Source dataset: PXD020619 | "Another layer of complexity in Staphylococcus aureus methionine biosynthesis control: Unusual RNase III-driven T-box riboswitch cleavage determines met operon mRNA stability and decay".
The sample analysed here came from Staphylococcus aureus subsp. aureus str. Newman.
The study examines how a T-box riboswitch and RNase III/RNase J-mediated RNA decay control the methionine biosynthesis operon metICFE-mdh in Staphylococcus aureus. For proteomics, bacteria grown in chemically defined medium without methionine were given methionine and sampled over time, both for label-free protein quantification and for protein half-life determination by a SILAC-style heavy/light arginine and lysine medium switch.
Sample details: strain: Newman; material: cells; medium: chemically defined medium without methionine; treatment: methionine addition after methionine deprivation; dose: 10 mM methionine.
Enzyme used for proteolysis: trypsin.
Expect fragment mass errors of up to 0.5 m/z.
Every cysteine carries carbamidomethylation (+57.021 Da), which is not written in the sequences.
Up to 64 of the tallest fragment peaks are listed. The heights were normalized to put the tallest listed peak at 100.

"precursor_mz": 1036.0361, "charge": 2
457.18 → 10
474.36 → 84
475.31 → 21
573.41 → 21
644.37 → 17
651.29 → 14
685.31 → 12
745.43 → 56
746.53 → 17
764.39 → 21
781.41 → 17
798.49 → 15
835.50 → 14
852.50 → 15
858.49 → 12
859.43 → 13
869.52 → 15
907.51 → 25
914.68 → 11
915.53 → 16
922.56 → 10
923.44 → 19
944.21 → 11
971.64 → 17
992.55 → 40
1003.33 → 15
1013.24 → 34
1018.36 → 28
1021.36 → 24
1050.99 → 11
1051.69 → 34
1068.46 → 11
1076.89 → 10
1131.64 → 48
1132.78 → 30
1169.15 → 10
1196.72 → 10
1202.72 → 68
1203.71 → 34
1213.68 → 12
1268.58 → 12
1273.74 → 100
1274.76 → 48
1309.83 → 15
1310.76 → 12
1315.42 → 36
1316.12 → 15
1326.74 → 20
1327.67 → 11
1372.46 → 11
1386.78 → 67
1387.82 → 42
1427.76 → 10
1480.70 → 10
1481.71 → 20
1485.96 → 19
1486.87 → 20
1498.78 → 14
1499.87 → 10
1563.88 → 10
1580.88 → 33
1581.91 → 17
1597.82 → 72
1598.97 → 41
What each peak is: y4 at 474.36, y5 at 573.41, y6 at 644.37, y7 at 745.43, y8 at 858.49, y9 at 971.64, y10 at 1131.64, y11 at 1202.72, y12 at 1273.74, y13 at 1386.78, y14 at 1485.96, b4 at 457.18, b6 at 685.31, b7 at 798.49, b8 at 869.52, b11 at 1213.68, b12 at 1326.74, b13 at 1427.76, b14 at 1498.78, b15 at 1597.82, b7-NH3 at 781.41, b8-NH3 at 852.50, b9-NH3 at 923.44, b14-H2O at 1480.70, b14-NH3 at 1481.71, y4 iso1 at 475.31, y7 iso1 at 746.53, y10 iso1 at 1132.78, y11 iso1 at 1203.71, y12 iso1 at 1274.76, b12 iso1 at 1327.67, y13 iso1 at 1387.82, y14 iso1 at 1486.87, b14 iso1 at 1499.87, b15 iso1 at 1598.97
Peptide call: NNNNEVIAACLLTAVPVMK 99%
Calculated monoisotopic mass: 2070.0602 Da; Stretches of unproven order: P16-K19